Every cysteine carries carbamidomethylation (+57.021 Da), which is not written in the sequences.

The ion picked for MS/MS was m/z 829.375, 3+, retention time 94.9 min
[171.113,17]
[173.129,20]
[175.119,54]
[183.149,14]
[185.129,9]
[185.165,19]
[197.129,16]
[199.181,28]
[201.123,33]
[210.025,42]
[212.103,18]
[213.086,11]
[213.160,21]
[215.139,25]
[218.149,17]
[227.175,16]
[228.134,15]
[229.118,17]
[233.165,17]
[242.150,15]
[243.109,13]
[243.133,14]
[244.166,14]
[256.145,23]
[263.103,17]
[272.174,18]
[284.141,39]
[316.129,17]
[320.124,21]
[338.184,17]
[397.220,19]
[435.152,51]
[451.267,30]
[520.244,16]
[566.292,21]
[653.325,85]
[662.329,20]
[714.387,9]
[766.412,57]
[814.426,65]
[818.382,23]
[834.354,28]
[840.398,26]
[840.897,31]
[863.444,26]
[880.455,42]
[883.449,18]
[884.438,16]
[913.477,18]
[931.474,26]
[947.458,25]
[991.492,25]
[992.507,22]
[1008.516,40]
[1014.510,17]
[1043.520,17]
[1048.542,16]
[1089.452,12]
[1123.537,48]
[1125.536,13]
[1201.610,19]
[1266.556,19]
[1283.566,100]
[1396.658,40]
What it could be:
  DGFDISGNPWICDQNLSDLYR selected as M+1	0.90
PTMs: only the fixed ones
Matched intensity: 55%
Backbone bonds with an ion: 14 of 20
Taxon: Homo sapiens
Annotation:
173.129,internal IS-CO
175.119,y1
201.123,internal IS
212.103,internal NP
228.134,internal NL
229.118,internal DI
243.109,internal QN
256.145,internal PW-CO
263.103,internal FD
284.141,internal PW
320.124,b3
338.184,y2
435.152,b4
451.267,y3
566.292,y4
653.325,y5
766.412,y6
840.398,y13(2+)
840.897,y13(2+) M+1
880.455,y7
991.492,y8-NH3
1008.516,y8
1089.452,b10
1123.537,y9
1266.556,y10-NH3
1283.566,y10
1396.658,y11

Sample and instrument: The analysed material came from Homo sapiens. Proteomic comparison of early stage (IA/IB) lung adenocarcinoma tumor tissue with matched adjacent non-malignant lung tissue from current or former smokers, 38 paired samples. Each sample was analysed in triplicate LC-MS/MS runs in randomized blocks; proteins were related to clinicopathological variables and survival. Conditions of this sample: material: lung tissue; clinical group: lung adenocarcinoma tumor; method: nanoLC-MS/MS, Q Exactive Plus, data-dependent, label-free. The digestion used trypsin. Fragmented by HCD.